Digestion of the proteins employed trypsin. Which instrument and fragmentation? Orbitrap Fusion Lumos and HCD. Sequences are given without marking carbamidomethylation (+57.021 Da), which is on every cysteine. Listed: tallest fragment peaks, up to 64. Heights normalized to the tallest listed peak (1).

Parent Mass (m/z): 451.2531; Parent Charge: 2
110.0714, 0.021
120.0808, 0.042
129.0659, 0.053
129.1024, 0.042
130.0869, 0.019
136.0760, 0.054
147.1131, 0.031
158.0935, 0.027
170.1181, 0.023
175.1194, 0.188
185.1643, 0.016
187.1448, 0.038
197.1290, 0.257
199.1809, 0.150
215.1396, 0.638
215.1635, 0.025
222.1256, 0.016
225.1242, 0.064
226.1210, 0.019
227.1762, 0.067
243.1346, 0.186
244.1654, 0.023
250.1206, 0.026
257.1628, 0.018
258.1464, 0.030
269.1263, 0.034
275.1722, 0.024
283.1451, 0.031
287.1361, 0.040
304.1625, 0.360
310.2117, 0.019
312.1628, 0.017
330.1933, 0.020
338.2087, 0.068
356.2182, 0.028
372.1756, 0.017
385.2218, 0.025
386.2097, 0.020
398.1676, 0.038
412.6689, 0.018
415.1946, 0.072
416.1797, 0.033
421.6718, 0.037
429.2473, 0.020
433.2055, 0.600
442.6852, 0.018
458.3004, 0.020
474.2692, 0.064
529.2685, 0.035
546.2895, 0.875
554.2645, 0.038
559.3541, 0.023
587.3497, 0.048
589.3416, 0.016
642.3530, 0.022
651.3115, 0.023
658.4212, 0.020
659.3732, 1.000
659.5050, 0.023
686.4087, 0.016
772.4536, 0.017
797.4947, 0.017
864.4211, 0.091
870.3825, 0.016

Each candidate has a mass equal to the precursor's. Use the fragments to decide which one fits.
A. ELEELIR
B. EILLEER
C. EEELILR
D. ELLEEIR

(B)

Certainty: near certain
Ion assignments: 659.37 [y5]; 546.29 [y4]; 215.14 [a2]; 433.21 [y3]; 304.16 [y2]; 175.12 [y1]; 243.13 [b2]; 199.18 [int IL-CO]; 415.19 [y3-H2O]; 338.21 [b3-H2O]; 227.18 [int IL]; 225.12 [b2-H2O]; 287.14 [y2-NH3]; 529.27 [y4-NH3]; 416.18 [y3-NH3]; 356.22 [b3]; 158.09 [y1-NH3]; 642.35 [y5-NH3]; 330.19 [y5²⁺]; 372.18 [int LEE]; 772.45 [y6]